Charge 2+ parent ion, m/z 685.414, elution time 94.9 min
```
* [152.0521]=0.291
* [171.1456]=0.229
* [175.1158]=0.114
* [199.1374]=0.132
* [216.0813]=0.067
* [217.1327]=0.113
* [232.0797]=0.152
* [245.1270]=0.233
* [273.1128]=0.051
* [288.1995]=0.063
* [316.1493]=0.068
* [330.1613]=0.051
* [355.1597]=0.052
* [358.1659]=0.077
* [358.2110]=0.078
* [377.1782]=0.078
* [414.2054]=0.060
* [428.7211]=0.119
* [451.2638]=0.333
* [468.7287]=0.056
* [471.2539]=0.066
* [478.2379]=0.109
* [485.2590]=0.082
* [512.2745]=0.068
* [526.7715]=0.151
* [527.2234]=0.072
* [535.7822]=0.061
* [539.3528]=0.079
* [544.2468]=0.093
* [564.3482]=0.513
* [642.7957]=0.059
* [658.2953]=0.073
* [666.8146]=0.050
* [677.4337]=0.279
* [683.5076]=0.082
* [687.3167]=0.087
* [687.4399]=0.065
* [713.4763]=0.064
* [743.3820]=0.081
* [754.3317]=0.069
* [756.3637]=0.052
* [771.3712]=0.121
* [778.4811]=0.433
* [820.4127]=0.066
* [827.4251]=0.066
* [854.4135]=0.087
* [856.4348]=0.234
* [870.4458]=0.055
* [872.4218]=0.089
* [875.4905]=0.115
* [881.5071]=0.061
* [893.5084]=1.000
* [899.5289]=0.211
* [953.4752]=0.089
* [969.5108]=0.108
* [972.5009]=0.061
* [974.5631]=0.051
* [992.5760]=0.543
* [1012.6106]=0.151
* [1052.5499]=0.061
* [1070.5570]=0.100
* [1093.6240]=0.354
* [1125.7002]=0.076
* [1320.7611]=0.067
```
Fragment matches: 175.1158: y1+; 288.1995: y2+; 713.4763: y6+; 899.5289: y8+; 1012.6106: y9+; 1125.7002: y10+; 245.1270: b2+; 358.2110: b3+; 881.5071: y8-H2O+; 217.1327: a2+
Call: MLLLDAVNVILR (confidence 90%)
PTMs: none
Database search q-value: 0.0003
Protein: Tail tubular protein A (gp33, A9J7B9)
Organism: Pseudomonas phage
Measured neutral mass: 1368.813 Da
Order not fixed by the main ion series: M1-L2, D5-A6, V7-I10

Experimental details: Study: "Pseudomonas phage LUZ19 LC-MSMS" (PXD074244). The sample comes from Pseudomonas phage LUZ19. Proteolysis: trypsin. Spectrometer: impact II.